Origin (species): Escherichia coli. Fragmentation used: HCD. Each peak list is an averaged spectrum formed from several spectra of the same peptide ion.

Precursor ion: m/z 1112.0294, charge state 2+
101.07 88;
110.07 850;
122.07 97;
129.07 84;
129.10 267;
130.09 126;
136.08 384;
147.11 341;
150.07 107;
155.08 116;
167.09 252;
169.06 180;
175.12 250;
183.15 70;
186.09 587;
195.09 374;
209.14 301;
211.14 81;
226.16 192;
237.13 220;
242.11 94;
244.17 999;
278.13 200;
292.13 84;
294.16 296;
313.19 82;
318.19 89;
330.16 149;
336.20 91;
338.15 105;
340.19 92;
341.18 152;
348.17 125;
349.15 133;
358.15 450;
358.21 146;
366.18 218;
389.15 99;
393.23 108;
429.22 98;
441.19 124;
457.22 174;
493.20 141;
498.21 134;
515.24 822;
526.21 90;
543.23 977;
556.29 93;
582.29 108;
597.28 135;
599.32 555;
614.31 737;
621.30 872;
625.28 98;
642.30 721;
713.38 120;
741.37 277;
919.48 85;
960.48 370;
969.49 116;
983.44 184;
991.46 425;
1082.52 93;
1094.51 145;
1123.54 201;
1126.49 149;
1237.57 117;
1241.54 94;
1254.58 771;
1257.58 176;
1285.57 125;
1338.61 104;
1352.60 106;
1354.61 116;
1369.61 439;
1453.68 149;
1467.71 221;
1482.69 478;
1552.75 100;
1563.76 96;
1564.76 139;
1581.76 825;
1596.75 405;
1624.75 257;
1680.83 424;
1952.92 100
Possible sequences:
1. GQYGHVVIDMYPLEPGSNPK with a sodium ion in place of a proton (+21.982 Da) (unlocalised) (prob. 99%)
Species: Escherichia coli
Fragment assignments:
y1: 147.11
y2: 244.17
y3: 358.21
y6: 599.32
y9: 960.48
y10: 1123.54
y11: 1254.58
y12: 1369.61
y13: 1482.69
y14: 1581.76
y15: 1680.83
b2: 186.09
b3: 349.15
b5: 543.23
b6: 642.30
b7: 741.37
b9: 969.49
b14: 1624.75
y1-H2O: 129.10
y1-NH3: 130.09
y2-H2O: 226.16
y3-NH3: 341.18
y6-NH3: 582.29
y14-H2O: 1563.76
b2-NH3: 169.06
b4-NH3: 389.15
b5-NH3: 526.21
b6-NH3: 625.28
b10-H2O: 1082.52
a5: 515.24
a6: 614.31
a7: 713.38
a14: 1596.75
int. PG: 155.08
int. GH-CO: 167.09
int. PL-CO: 183.15
int. GH: 195.09
int. HV-CO: 209.14
int. PL: 211.14
int. HV: 237.13
int. PGS: 242.11
int. QY: 292.13
int. GHV: 294.16
int. HVV: 336.20
int. YGH: 358.15
int. GHVV: 393.23
int. YGHV: 457.22
Q immonium: 101.07
H immonium: 110.07
Y immonium: 136.08
y14-H2O isotope: 1564.76